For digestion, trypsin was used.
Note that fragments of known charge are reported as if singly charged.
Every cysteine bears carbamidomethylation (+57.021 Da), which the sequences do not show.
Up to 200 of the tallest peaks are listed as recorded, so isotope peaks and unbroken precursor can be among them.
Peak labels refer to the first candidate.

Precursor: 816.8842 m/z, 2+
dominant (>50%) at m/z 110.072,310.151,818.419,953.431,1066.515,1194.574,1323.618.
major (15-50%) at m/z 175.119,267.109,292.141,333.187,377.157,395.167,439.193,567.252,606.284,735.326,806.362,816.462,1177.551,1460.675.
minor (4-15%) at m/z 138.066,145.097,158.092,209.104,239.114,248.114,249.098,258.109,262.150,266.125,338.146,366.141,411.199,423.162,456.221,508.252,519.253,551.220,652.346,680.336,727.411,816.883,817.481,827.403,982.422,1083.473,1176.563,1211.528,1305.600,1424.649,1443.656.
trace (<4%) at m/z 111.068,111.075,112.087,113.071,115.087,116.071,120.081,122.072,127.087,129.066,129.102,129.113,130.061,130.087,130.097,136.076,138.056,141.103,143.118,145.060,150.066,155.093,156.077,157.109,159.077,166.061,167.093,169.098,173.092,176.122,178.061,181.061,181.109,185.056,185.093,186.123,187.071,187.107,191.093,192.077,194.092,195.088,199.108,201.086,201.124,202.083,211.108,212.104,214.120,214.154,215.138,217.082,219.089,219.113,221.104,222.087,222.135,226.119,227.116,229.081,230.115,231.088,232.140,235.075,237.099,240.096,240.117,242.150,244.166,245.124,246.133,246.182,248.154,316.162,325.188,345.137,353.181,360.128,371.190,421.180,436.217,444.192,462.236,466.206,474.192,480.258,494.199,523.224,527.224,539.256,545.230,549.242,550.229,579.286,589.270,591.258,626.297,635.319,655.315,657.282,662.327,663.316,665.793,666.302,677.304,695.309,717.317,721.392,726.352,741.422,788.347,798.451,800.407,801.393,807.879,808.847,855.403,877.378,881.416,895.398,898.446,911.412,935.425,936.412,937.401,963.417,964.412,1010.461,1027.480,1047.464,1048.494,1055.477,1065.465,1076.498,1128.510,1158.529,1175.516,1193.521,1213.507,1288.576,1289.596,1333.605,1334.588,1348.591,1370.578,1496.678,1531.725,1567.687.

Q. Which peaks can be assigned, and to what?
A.
y_1 +R	175.119
y_2 +S	262.150
y_3 +A	333.187
y_5 +GE	519.253
y_6 +S	606.284
y_7 +E	735.326
y_8 +A	806.362
y_9 +F	953.431
y_10 +I	1066.515
y_11 +Q	1194.574
y_12 +E	1323.618
y_13 +H	1460.675
y_14 +A	1531.725
b_2 +TA	173.092
b_3 +H	310.151
b_4 +E	439.193
b_5 +Q	567.252
b_6 +I	680.336
b_7 +F	827.403
b_8 +A	898.446
b_9 +E	1027.480
y_1-H2O	157.109
y_1-NH3	158.092
y_2-NH3	245.124
y_3-NH3	316.162
y_7-H2O	717.317
y_8-H2O	788.347
y_9-H2O	935.425
y_9-NH3	936.412
y_11-H2O	1176.563
y_11-NH3	1177.551
y_12-H2O	1305.600
y_13-NH3	1443.656
b_3-H2O	292.141
b_4-H2O	421.180
b_5-H2O	549.242
b_5-NH3	550.229
b_6-H2O	662.327
b_8-NH3	881.416
b_9-NH3	1010.461
b_13-H2O++	677.304
a_2	145.097
a_4	411.199
a_5	539.256
a_6	652.346
parent-H2O++	807.879
parent++	816.883
internal SG	145.060
internal AS	159.077
internal AH-CO	181.109
internal GE	187.071
internal AE	201.086
internal AH	209.104
internal QI-CO	214.154
internal ES	217.082
internal FA	219.113
internal EQ-CO	230.115
internal HE-CO	239.114
internal EQ-H2O	240.096
internal QI	242.150
internal HE-H2O	249.098
internal EQ	258.109
internal HE	267.109
internal AHE	338.146
internal AESG	345.137
internal EQI-H2O	353.181
internal EQI	371.190
internal HEQ-H2O	377.157
internal HEQ	395.167
internal AHEQ	466.206
internal HEQI	508.252
immonium H	110.072
immonium R-NH3	112.087
immonium F	120.081
immonium R	129.113
immonium H iso1	111.075
y_1 iso1	176.122
internal HE-CO iso1	240.117

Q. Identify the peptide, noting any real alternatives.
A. {"TAHEQIFAESGEASR": "near certain, 99%"}

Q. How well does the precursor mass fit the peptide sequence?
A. The calculated m/z is 816.8843, so the error is -0.1 ppm.

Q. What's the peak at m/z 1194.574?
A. m/z 1194.574 corresponds to y_11, i.e. the last 11 residues (QIFAESGEASR), charge 1+.

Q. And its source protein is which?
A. Midasin (LOC118265815, A0A9R0DP61, Spodoptera frugiperda), residues 2618 to 2632; it is shared, with other genes numbering 1.

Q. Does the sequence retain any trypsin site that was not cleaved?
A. No site was missed.